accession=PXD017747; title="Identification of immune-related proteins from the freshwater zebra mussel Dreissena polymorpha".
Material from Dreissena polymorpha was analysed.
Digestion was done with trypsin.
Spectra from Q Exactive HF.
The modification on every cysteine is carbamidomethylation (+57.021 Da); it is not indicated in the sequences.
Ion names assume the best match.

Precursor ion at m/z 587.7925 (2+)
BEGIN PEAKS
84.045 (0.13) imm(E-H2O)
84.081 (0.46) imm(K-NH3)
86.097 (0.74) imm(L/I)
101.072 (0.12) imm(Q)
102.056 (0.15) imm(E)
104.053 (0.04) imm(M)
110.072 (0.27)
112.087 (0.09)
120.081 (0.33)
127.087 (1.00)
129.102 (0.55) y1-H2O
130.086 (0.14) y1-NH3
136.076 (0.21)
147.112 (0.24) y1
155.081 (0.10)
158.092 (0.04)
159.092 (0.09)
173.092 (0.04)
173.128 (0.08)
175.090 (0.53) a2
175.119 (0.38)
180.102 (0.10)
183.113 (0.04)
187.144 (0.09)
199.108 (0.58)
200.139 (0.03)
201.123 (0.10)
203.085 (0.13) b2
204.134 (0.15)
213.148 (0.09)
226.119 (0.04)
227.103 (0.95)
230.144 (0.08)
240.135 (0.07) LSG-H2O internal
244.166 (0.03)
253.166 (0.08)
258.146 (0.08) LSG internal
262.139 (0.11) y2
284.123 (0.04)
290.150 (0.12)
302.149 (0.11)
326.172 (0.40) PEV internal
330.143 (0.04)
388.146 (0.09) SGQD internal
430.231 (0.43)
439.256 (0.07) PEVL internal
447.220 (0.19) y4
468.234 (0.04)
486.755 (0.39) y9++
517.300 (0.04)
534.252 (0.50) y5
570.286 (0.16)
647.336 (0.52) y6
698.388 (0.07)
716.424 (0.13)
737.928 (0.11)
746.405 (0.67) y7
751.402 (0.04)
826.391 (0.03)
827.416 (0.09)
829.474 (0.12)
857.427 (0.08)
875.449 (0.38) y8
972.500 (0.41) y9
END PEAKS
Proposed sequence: AMPEVLSGQDK 0.99
PTMs: none | Molecular formula: C49H83N13O18S | Theoretical neutral mass: 1173.5700 Da | Precursor error: +0.4 ppm | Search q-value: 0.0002 | Organism: Dreissena polymorpha | Precursor neutral mass: 1173.570 Da | Order taken from the database: A1-M2, G8-Q9